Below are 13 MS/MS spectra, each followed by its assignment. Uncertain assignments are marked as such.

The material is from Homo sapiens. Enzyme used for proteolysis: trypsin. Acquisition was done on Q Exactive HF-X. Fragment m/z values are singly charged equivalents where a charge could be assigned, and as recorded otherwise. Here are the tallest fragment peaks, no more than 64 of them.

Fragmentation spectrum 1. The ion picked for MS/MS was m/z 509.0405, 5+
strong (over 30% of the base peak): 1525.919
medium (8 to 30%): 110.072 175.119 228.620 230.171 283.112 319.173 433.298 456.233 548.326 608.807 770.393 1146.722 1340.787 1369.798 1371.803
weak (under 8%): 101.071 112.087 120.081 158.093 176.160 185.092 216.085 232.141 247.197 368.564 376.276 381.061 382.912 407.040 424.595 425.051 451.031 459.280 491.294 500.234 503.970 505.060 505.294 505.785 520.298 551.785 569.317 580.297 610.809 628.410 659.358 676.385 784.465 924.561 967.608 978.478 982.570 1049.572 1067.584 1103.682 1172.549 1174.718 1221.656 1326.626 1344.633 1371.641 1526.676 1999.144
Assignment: not identified

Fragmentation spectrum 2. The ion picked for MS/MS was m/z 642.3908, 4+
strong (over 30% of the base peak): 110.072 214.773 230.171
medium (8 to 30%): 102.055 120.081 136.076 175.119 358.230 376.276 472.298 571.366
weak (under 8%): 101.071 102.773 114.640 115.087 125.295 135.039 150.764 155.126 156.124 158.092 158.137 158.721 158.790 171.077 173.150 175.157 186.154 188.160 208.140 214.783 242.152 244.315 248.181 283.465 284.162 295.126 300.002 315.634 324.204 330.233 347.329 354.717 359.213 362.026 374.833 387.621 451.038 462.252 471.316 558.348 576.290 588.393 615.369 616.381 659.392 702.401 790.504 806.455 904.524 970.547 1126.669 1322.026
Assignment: none found

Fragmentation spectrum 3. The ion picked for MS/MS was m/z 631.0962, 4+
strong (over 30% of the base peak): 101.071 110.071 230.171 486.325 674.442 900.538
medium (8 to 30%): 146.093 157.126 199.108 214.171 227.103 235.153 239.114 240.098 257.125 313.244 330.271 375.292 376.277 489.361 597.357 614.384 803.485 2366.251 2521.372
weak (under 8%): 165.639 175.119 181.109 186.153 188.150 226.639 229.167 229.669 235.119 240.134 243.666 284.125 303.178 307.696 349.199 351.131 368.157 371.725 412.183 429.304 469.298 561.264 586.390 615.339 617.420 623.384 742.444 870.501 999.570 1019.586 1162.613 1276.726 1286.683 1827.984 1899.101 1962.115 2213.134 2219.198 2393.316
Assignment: not identified

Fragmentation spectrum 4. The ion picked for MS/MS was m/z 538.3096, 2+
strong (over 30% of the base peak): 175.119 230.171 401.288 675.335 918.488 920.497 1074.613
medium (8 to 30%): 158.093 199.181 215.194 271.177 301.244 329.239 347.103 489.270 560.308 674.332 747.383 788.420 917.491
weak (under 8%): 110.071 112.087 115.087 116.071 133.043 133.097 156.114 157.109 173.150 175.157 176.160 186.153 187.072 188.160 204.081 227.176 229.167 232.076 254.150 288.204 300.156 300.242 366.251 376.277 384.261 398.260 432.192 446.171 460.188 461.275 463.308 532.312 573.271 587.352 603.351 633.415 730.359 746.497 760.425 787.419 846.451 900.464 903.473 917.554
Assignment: [TMT6plex]-VC[Carbamidomethyl]ADLIR (prob. 85%)
Ions assigned: R-NH3 immonium (112.087); C(cam) immonium (133.043); y1-H2O (157.109); y1-NH3 (158.093); y1 (175.119); int. AD (187.072); int. LI-CO (199.181); int. C[Carbamidomethyl]A-CO (204.081); int. LI (227.176); whole tag (230.171); int. C[Carbamidomethyl]A (232.076); y2-NH3 (271.177); y2 (288.204); int. ADL (300.156); a1 (301.244); b1 (329.239); int. C[Carbamidomethyl]AD (347.103); y3-NH3 (384.261); y3 (401.288); int. C[Carbamidomethyl]ADL (460.188); a2 (461.275); b2 (489.270); a3 (532.312); b3 (560.308); y5 (587.352); b4 (675.335); y6-NH3 (730.359); y6 (747.383); a5 (760.425); b5 (788.420)

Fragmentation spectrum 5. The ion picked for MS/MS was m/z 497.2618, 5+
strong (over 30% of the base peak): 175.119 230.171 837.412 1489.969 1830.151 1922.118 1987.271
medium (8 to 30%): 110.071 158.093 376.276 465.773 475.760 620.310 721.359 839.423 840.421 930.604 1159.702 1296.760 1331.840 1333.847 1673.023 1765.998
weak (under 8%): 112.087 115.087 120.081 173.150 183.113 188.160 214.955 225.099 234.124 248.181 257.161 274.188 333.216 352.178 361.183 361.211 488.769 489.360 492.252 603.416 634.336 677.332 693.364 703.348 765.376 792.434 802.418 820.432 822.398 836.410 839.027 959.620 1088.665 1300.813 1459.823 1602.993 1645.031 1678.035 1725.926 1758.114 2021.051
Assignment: no confident match

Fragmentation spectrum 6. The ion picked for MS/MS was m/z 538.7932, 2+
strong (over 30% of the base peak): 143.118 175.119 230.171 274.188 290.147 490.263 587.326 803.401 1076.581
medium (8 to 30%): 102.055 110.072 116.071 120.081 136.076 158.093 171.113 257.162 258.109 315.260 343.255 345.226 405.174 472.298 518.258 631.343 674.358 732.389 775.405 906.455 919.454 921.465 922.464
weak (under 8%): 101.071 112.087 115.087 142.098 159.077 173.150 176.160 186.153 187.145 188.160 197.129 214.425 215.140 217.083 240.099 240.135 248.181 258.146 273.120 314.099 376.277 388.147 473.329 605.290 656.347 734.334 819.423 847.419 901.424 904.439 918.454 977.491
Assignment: [TMT6plex]-LEDSEVR (prob. 85%)
Ions assigned: E immonium (102.055); R-NH3 immonium (112.087); y1-NH3 (158.093); y1 (175.119); whole tag (230.171); y2-NH3 (257.162); y2 (274.188); a1 (315.260); b1 (343.255); b2 (472.298); y4 (490.263); b3 (587.326); y5 (605.290); b4-H2O (656.347); b4 (674.358); y6 (734.334); a5 (775.405); b5 (803.401); parent (1076.581)

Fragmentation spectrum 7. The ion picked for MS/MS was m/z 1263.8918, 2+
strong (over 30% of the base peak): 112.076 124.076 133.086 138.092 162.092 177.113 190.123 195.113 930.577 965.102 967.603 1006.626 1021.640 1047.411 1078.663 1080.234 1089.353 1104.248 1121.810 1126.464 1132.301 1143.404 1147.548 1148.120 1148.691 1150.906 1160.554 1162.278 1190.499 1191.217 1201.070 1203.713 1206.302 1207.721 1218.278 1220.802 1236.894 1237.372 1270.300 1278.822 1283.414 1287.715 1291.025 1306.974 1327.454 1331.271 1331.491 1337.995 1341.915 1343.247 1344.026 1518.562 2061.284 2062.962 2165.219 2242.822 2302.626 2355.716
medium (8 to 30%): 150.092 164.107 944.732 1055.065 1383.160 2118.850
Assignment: unknown

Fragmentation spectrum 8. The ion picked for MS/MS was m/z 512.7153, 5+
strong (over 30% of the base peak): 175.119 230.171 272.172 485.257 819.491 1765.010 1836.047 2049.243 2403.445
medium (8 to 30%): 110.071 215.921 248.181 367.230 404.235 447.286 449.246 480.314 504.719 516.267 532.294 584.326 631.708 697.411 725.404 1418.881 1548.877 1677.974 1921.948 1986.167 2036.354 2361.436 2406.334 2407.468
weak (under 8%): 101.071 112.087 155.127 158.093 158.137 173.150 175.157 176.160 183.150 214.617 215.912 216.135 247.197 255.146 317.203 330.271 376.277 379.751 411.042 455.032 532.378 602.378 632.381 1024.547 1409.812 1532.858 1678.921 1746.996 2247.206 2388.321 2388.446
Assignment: no peptide assigned

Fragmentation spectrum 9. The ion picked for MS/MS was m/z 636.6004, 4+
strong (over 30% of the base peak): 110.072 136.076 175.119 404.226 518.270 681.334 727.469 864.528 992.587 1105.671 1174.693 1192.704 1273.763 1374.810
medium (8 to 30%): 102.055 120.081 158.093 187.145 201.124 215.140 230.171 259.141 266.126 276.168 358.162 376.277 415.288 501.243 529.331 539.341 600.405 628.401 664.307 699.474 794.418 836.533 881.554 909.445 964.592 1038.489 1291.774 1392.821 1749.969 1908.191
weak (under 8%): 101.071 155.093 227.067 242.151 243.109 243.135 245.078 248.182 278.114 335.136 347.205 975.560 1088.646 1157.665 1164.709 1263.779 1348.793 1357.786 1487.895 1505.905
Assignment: unassigned

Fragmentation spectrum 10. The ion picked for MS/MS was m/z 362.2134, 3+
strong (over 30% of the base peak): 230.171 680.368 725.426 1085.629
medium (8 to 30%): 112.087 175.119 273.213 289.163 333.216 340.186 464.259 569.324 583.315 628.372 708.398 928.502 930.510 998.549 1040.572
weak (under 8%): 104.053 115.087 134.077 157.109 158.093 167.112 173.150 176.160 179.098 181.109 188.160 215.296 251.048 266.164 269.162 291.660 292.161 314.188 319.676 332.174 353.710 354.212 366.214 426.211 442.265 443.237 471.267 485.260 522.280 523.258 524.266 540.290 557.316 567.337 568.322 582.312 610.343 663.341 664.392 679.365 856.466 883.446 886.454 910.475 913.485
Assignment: unassigned

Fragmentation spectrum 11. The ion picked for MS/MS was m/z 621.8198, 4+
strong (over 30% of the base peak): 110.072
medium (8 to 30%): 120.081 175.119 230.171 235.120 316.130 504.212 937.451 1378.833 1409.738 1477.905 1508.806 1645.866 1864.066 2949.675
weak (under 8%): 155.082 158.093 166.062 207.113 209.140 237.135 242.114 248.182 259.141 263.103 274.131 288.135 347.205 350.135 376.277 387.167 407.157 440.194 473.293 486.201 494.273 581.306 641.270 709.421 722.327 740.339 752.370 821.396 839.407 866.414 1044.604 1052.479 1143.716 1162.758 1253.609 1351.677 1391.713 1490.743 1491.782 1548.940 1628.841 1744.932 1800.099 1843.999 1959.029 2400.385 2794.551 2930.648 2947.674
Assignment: [TMT6plex]-YLM[Oxidation]GEHGQSC[Carbamidomethyl]AK[TMT6plex]M[Oxidation]LVNR (prob. 30%)
Ions assigned: H immonium (110.072); y1-NH3 (158.093); y1 (175.119); whole tag (230.171); b11²⁺ (740.339); y11-NH3 (1491.782); y11 (1508.806); y12-NH3 (1628.841); y12 (1645.866)

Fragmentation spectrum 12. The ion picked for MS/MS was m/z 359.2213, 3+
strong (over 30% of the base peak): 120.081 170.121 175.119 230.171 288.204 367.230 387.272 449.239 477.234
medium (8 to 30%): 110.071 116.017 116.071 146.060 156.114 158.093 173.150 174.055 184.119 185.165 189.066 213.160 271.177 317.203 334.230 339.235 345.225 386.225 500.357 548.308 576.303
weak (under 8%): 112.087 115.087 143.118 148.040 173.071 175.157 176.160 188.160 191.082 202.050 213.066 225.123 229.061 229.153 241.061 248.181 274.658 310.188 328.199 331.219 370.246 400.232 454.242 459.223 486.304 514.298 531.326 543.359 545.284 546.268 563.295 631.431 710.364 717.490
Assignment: [TMT6plex]-SC[Carbamidomethyl]VIVIR (prob. 60%); [TMT6plex]-SC[Carbamidomethyl]VIVLR (prob. 30%)
I/L variants: identical fragment masses.
Ions assigned under the best match: R-NH3 immonium (112.087); y1-NH3 (158.093); y1 (175.119); whole tag (230.171); y2-NH3 (271.177); y2 (288.204); b1 (317.203); y3-NH3 (370.246); y3 (387.272); a2 (449.239); b2-H2O (459.223); b2 (477.234); y4 (500.357); a3 (548.308); b3 (576.303)

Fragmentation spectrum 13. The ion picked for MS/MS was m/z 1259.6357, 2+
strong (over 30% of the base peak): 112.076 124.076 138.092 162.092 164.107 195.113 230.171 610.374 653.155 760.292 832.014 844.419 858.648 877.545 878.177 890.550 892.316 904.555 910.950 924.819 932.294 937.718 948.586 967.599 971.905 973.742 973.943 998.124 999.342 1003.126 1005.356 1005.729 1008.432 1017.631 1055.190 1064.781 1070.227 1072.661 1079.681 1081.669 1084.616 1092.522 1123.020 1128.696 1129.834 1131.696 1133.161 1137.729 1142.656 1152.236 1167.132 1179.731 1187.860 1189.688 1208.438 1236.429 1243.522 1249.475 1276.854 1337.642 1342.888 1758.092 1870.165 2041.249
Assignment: unknown